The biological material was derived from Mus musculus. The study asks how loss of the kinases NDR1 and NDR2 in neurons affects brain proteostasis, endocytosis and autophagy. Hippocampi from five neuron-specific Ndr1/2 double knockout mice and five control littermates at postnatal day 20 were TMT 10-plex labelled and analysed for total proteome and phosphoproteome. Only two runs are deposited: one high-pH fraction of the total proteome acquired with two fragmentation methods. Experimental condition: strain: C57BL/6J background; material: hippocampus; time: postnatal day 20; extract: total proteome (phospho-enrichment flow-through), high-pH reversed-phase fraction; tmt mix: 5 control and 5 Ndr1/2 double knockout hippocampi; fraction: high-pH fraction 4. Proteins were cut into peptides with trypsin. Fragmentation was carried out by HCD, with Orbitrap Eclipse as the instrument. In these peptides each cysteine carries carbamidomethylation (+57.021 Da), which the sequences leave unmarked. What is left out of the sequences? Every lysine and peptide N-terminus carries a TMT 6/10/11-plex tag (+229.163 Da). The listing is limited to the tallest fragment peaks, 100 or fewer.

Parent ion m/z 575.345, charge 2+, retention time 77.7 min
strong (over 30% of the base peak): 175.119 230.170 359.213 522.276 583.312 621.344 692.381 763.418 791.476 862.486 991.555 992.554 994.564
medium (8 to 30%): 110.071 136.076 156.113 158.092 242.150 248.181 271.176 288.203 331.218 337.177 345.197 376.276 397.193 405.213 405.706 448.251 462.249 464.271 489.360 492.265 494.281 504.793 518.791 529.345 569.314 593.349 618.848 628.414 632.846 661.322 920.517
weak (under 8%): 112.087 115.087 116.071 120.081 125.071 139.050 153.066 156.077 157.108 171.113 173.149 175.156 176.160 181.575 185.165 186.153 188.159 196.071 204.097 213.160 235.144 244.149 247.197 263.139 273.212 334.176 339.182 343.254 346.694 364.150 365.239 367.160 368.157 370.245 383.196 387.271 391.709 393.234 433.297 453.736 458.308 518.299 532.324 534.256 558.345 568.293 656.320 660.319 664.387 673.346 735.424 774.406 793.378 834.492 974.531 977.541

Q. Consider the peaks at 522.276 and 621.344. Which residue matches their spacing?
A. Delta = 99.068; match: valine (V) (residue mass 99.068).

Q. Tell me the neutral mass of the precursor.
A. Applying (m/z − 1.00728) × 2 yields 1148.675 Da.

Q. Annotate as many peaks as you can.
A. 763.418 b_5, 692.381 b_4, 230.170 cleaved tag, 175.119 y_1, 621.344 b_3, 359.213 b_1, 791.476 y_7, 522.276 b_2, 862.486 b_6, 331.218 a_1, 271.176 y_2-NH3, 158.092 y_1-NH3, 529.345 y_5, 242.150 internal VAA, 136.076 Y immonium, 628.414 y_6, 494.281 a_2, 593.349 a_3, 288.203 y_2, 405.213 internal YVAA, 334.176 internal YVA, 735.424 a_5, 458.308 y_4, 235.144 internal YV-CO, 834.492 a_6, 263.139 internal YV, 370.245 y_3-NH3, 185.165 internal VL-CO, 387.271 y_3, 664.387 a_4, 112.087 R-NH3 immonium, 213.160 internal VL, 171.113 internal VA, 157.108 y_1-H2O

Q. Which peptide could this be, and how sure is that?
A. EYVAAVLR
Chance of being right: 99%

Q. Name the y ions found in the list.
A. y1, y2, y3, y4, y5, y6 and y7.